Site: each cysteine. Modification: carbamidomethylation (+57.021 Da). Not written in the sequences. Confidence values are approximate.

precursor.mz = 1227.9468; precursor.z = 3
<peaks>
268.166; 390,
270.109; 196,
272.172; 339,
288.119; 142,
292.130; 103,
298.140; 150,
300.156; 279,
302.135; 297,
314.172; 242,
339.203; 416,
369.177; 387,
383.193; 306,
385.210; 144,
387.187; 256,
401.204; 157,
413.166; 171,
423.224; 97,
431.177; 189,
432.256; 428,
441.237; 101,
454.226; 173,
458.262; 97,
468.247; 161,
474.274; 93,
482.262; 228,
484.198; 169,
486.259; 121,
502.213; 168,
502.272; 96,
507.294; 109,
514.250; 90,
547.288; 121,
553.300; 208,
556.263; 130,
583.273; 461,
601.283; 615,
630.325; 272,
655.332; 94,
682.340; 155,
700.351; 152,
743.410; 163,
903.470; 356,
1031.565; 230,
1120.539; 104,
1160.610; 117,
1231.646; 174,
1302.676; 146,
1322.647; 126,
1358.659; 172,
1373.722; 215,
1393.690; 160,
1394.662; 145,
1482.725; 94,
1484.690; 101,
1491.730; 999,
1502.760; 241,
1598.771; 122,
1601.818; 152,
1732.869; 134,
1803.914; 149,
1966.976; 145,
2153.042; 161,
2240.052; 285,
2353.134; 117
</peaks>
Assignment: VAESVDVPVAAYQISGEYAMVEAAAEKGWIDREK (0.99)
Precursor error: +4.2 ppm; Backbone bonds with an ion: 23 of 33; Neutral mass: 3680.819 Da
Ions assigned:
432.26	y3
547.29	y4
903.47	y7
1031.57	y8
1160.61	y9
1231.65	y10
1302.68	y11
1373.72	y12
1502.76	y13
1601.82	y14
1732.87	y15
1803.91	y16
1966.98	y17
2153.04	y19
2240.05	y20
1120.54	y20++
2353.13	y21
1322.65	y23++
1393.69	y25++
1491.73	y27++
1598.77	y29++
300.16	b3
387.19	b4
486.26	b5
601.28	b6
700.35	b7
1482.73	y27-H2O++
369.18	b4-H2O
468.25	b5-H2O
583.27	b6-H2O
682.34	b7-H2O
458.26	a5
268.17	int PVA
270.11	int AES-H2O
288.12	int AES
292.13	int YQ
302.14	int SVD
314.17	int VDV
339.20	int PVAA
401.20	int SVDV
431.18	int ESVD
630.33	int PVAAYQ

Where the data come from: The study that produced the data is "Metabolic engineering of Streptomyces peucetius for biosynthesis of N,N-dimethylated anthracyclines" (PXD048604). The sample originates from Streptomyces peucetius subsp. caesius. enzyme=trypsin. Instrument: Q Exactive HF, HCD.